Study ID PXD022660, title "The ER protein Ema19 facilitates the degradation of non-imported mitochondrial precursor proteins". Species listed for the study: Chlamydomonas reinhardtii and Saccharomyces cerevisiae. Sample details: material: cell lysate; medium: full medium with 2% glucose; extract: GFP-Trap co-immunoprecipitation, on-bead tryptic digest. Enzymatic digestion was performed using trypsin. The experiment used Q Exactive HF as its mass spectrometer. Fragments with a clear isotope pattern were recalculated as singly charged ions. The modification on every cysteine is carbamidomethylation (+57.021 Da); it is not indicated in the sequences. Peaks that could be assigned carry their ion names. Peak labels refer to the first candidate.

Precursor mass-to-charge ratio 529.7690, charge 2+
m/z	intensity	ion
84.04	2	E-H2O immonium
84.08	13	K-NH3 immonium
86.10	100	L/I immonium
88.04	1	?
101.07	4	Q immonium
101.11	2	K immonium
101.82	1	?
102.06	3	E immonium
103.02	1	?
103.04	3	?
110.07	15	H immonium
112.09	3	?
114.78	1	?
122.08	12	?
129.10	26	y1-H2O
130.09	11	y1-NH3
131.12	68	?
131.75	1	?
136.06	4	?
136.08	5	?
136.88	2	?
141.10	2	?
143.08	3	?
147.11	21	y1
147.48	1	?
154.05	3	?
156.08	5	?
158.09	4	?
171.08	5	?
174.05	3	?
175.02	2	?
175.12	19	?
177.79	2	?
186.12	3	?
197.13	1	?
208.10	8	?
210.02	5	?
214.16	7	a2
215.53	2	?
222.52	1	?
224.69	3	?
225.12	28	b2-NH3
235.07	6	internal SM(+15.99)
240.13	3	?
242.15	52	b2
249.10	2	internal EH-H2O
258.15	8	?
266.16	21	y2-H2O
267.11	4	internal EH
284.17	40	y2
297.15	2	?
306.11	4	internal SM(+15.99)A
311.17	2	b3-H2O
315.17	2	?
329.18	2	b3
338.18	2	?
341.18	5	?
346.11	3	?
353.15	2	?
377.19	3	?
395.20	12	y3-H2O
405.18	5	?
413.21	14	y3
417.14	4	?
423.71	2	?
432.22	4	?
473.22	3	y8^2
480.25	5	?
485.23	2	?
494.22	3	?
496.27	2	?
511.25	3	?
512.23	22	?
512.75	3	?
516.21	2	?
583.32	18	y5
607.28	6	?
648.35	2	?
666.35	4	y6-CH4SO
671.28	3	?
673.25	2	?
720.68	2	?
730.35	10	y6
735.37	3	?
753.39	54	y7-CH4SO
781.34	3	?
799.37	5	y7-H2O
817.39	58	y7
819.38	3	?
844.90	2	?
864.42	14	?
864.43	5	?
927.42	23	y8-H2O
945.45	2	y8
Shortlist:
1) LQSM(+15.99)AVEHK: 0.99
Modifications: oxidation on M4
Calculated mass: 1057.5226 Da
Mass error: +0.8 ppm
Intensity explained: 65%
Backbone bonds with an ion: 7 of 8
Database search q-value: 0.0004
Protein match: Bifunctional purine biosynthetic protein ADE5,7 (ADE57, P07244)
Residues: 61-69
Protein's organism: Saccharomyces cerevisiae
Order taken from the database: A5-V6